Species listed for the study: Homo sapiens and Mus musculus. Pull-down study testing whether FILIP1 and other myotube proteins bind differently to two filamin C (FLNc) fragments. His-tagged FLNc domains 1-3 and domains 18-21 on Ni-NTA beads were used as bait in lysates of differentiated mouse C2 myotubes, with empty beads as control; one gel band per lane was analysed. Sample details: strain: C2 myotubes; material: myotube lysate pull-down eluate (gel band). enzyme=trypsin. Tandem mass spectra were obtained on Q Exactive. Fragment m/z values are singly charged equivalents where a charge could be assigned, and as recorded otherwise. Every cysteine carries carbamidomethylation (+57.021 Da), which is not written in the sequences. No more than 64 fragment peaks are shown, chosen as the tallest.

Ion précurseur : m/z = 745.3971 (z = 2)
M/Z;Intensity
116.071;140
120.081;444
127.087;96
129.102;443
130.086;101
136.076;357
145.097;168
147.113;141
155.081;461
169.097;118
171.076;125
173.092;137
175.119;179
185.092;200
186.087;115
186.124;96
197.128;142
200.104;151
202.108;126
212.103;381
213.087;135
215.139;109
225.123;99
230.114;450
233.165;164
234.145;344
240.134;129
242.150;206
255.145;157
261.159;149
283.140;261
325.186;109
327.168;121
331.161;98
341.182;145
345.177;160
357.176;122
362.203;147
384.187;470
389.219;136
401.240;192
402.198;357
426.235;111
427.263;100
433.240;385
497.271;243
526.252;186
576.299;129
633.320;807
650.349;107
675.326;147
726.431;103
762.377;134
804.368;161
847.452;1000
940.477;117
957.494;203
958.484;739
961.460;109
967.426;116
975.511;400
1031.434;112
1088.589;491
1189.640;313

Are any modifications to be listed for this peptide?
Yes, the peptide has methylation on E10.

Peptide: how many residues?
The peptide is 14 residues long.

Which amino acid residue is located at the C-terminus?
That is lysine (K).

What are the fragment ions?
y8 = 847.452, y6 = 633.320, y9-17 = 958.484, y10 = 1088.589, b4-18 = 384.187, b2-18 = 155.081, int TQ = 230.114, y1-18 = 129.102, y9 = 975.511, y4 = 433.240, int TQ-18 = 212.103, b4 = 402.198, y2 = 234.145, y11 = 1189.640, b3-18 = 283.140, b5-18 = 497.271, int LQ = 242.150, y9-18 = 957.494, a2 = 145.097, y3-17 = 345.177, int AQ = 200.104, y3 = 362.203, int TL-18 = 197.128, y1 = 147.113, b2 = 173.092, y5 = 576.299, int TL = 215.139, y12-18^2+ = 650.349, y1-17 = 130.086, int TQT = 331.161

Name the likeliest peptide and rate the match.
ATQTLQTLGE(me)AQSK [0.90]

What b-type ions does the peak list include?
b2 and b4.

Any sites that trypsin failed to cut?
None were missed.

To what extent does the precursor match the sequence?
Theory gives m/z 745.3965; the error is then +0.8 ppm.